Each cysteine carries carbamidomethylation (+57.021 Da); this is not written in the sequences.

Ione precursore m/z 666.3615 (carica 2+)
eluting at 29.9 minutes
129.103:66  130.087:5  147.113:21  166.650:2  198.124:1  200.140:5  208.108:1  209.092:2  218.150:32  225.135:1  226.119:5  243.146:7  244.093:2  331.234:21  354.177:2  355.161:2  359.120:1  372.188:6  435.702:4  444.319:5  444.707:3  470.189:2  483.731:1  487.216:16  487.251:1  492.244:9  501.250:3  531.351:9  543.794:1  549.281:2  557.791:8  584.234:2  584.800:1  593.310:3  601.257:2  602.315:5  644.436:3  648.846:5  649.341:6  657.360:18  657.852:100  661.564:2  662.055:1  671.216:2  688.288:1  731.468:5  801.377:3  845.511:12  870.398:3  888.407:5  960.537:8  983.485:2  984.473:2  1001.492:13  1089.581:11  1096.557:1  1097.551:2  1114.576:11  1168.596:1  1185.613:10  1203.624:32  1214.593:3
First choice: KNEDNSLSILAK [99%]
Mods: none; Calculated monoisotopic mass: 1330.7092 Da; Bond coverage: 11 of 11
Fragment annotation: 129.10 is y1-H2O, 130.09 is y1-NH3, 147.11 is y1, 200.14 is y2-H2O, 218.15 is y2, 225.14 is b2-H2O, 226.12 is b2-NH3, 243.15 is b2, 244.09 is int NE, 331.23 is y3, 354.18 is b3-H2O, 355.16 is b3-NH3, 359.12 is int NED, 372.19 is b3, 435.70 is b8-H2O^2+, 444.32 is y4, 444.71 is b8^2+, 470.19 is b4-NH3, 487.22 is b4, 492.24 is b9-H2O^2+, 501.25 is b9^2+, 531.35 is y5, 549.28 is b10-NH3^2+, 557.79 is b10^2+, 584.23 is b5-NH3, 584.80 is b11-NH3^2+, 593.31 is b11^2+, 601.26 is b5, 602.32 is y11^2+, 644.44 is y6, 657.36 is p-H2O^2+, 657.85 is p-NH3^2+, 688.29 is b6, 731.47 is y7, 801.38 is b7, 845.51 is y8, 870.40 is b8-H2O, 888.41 is b8, 960.54 is y9, 983.49 is b9-H2O, 984.47 is b9-NH3, 1001.49 is b9, 1089.58 is y10, 1096.56 is b10-H2O, 1097.55 is b10-NH3, 1114.58 is b10, 1168.60 is b11-NH3, 1185.61 is b11, 1203.62 is y11

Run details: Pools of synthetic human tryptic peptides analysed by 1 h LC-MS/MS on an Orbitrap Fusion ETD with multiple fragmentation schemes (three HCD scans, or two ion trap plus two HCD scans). Sample details: run type: standard. The spectra were recorded with HCD fragmentation. The peptides are synthetic standards.